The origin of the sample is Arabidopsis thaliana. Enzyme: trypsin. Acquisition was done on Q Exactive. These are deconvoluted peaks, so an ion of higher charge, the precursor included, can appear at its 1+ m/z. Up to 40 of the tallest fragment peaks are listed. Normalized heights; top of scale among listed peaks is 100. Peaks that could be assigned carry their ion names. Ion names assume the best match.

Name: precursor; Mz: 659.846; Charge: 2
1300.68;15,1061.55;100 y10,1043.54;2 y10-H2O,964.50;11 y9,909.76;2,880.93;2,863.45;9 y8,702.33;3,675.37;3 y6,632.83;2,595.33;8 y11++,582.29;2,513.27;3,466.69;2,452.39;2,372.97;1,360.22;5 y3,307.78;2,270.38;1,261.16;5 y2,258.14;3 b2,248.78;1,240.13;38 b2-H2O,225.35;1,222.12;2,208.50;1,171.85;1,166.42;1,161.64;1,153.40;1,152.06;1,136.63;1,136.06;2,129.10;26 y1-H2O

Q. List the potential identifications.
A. EKPTSTTVDVNK [0.99]

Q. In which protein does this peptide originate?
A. Transducin/WD40 repeat-like superfamily protein (TWD40-1, F4J0P2), residues 1159 to 1170 (other genes whose proteins hold it: 6).

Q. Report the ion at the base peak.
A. Ion y10 is the peak at m/z 1061.55: the last 10 residues (PTSTTVDVNK), charge 1+.

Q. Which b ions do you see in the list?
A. b2.

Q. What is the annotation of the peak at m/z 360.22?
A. For m/z 360.22, the assignment is y3: the last 3 residues (VNK), charge 1+.